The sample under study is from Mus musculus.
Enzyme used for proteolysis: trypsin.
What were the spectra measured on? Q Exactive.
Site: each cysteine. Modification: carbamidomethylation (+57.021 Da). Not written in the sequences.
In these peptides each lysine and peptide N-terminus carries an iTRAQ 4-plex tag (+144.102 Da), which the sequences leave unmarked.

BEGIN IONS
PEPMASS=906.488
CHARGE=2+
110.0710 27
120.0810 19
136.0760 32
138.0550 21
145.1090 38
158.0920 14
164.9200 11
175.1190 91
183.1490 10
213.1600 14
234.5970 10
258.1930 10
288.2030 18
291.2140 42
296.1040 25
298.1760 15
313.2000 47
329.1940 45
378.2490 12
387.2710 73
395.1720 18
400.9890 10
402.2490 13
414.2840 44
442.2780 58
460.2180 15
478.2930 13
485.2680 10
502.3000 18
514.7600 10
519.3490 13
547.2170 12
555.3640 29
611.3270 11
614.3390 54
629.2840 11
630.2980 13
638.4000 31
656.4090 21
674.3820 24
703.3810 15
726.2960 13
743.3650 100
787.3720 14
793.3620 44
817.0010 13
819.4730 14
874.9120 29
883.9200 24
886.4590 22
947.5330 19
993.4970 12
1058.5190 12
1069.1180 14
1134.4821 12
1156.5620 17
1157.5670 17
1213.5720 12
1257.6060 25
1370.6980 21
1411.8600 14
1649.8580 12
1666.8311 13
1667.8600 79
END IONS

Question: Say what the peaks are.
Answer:
175.12 y1 +R
288.20 y2 +I
387.27 y3 +V
502.30 y4 +D
993.50 y8
1156.56 y9 +Y
1257.61 y10 +T
1370.70 y11 +L
329.19 b2 +PS
442.28 b3 +I
555.36 b4 +L
656.41 b5 +T
819.47 b6 +Y
947.53 b7 +Q
158.09 y1-NH3
485.27 y4-NH3
638.40 b5-H2O
414.28 a3
136.08 Imm-Y
145.11 whole tag
1157.57 y9 iso1

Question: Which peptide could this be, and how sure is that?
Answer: PSILTYQYAEDVIR, near certain

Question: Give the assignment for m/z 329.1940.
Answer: The identity of the m/z 329.1940 peak is b2: the first 2 residues (PS), charge 1+.